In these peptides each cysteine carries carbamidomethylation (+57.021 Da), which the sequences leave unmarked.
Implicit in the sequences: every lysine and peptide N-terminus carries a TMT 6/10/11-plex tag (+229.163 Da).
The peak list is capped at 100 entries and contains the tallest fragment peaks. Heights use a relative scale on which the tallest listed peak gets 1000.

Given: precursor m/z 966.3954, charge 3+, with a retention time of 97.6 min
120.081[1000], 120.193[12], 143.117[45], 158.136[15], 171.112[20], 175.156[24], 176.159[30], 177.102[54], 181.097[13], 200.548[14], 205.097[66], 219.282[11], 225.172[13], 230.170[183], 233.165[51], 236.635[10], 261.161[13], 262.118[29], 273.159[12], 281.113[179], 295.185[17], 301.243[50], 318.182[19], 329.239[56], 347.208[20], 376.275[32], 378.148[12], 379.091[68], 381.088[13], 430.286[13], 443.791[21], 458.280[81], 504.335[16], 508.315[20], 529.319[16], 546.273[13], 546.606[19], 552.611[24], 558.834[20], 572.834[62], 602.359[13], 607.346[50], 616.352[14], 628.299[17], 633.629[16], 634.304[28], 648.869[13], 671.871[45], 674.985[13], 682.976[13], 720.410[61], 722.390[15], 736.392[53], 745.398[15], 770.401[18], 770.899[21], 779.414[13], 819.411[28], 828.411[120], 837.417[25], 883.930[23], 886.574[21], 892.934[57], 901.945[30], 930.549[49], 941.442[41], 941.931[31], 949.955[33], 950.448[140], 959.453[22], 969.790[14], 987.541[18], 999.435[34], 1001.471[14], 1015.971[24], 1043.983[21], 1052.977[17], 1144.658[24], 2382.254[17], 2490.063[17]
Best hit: VEAKEES(+79.97)EES(+79.97)DEDM(+15.99)GFGLFD
Posterior probability: 0.99
Not ruled out: none close
Modified residues: phosphorylation on S7, phosphorylation on S10 and oxidation on M14 | Mass error: -1.7 ppm | Bond coverage: 7 of 19 | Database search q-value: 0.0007 | Precursor neutral mass: 2896.164 Da
Annotated peaks: imm(F) 120.081, internal GL-28 143.117, internal GL 171.112, internal GF-28 177.102, internal GF 205.097, whole tag 230.170, internal LF-28 233.165, internal LF 261.161, internal GFG 262.118, y2 281.113, a1 301.243, internal FGL 318.182, b1 329.239, a2 430.286, b4^2+ 443.791, b2 458.280, b5^2+ 508.315, b3 529.319, b6^2+ 572.834, b7-98^2+ 607.346, internal KEE 616.352, b8-98^2+ 671.871, b9-98^2+ 736.392, b4 886.574, b13-98^2+ 999.435, b6 1144.658

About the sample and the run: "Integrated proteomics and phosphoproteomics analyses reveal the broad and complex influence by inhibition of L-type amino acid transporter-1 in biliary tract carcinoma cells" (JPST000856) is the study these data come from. This sample is of Homo sapiens origin. Recorded for this sample: strain: KKU-213; material: biliary tract cancer cells; extract: IMAC phosphopeptide enrichment. Enzyme used for proteolysis: trypsin. The mass spectrometer was Q Exactive.